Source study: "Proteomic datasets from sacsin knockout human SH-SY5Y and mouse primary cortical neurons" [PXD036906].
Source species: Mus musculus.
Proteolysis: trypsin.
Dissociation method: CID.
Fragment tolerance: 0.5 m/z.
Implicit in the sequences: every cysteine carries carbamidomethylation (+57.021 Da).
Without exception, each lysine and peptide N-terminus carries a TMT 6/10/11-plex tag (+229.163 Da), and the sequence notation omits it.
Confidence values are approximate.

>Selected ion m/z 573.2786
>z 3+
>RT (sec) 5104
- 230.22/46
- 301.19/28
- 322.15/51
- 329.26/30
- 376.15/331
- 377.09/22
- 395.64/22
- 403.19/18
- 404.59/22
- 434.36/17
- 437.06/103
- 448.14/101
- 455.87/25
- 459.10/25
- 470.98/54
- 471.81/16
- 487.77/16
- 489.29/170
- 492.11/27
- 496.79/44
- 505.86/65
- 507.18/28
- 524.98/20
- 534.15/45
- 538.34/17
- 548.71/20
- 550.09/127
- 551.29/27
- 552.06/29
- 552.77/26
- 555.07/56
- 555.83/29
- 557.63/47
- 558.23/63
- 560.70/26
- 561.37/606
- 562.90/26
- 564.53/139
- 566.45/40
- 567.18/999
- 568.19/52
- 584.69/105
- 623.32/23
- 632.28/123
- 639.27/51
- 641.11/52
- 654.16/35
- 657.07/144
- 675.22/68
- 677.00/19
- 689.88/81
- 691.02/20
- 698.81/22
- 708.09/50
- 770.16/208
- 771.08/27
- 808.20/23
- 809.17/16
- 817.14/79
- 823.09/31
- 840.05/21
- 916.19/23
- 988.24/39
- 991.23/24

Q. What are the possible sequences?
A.
- TFDTNSDGTIDFR - very strong, 99%

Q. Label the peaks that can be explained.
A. [(322.15, "y_2"), (437.06, "y_3"), (448.14, "b_6++"), (550.09, "y_4"), (567.18, "precursor-H2O+++"), (584.69, "b_9++"), (632.28, "b_10-H2O++"), (689.88, "b_11-H2O++"), (708.09, "y_6"), (808.20, "b_5")]